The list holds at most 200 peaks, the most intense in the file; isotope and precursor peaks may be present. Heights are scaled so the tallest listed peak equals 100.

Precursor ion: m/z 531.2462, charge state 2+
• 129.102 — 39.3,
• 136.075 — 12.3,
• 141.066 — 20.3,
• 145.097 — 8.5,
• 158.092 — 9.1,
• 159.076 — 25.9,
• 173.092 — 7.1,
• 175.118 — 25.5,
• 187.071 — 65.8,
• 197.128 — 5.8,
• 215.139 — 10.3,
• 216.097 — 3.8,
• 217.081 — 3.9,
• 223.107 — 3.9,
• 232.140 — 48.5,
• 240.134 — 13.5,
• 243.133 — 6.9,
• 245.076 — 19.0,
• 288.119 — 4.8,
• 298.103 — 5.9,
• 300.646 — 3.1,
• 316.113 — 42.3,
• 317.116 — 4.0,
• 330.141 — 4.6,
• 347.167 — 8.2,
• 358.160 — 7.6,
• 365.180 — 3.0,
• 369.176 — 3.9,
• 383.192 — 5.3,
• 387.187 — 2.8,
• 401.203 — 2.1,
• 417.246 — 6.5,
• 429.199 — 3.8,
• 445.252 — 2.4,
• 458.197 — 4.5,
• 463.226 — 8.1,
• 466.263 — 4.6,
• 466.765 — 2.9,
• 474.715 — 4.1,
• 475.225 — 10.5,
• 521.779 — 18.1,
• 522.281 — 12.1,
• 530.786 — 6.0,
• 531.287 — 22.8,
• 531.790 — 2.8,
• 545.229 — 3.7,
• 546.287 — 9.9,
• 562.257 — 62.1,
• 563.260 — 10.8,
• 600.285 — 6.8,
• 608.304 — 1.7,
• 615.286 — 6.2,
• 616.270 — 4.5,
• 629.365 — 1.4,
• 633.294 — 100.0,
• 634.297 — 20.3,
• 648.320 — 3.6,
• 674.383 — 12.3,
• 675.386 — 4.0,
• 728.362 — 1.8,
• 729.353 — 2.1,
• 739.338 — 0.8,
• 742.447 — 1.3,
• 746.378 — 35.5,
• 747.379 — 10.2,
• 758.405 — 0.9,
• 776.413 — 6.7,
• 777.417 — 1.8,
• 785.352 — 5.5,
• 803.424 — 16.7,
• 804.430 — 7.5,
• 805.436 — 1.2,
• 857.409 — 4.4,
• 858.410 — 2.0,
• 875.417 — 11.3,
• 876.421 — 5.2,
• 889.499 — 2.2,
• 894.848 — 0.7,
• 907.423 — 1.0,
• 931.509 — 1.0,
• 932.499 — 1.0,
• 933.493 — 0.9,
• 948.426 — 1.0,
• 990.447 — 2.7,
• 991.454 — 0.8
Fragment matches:
ion	m/z
y1	175.12
y2	232.14
y3	347.17
y4	475.23
y5	562.26
y6	633.29
y7	746.38
y8	875.42
y9	990.45
b2	187.07
b3	316.11
b4	429.20
y1-NH3	158.09
y3-NH3	330.14
y4-NH3	458.20
y5-NH3	545.23
y6-H2O	615.29
y6-NH3	616.27
y7-H2O	728.36
y7-NH3	729.35
y7-NH3^2+	365.18
y8-H2O	857.41
b3-H2O	298.10
a2	159.08
a3	288.12
a4	401.20
internal EL-CO	215.14
internal SQ	216.10
internal DE-CO	217.08
internal EL	243.13
internal DE	245.08
internal DEL	358.16
b3 isotope	317.12
y5 isotope	563.26
y6 isotope	634.30
y7 isotope	747.38
y8-H2O isotope	858.41
y8 isotope	876.42
y9 isotope	991.45
Peptide call: ADELASQDGR 0.99
Modifications: none; Calculated monoisotopic mass: 1060.4785 Da; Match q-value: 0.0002; Source protein: Serine/threonine-protein phosphatase 2A 56 kDa regulatory subunit gamma isoform (PPP2R5C, Q13362); Protein positions: 515-524; Organism: Homo sapiens; Precursor neutral mass: 1060.478 Da; Order taken from the database: none

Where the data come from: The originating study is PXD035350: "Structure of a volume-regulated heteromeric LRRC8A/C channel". Organisms in this study: Homo sapiens and Mus musculus. Protein digestion was performed with trypsin. Analysis was carried out on Orbitrap Exploris 480.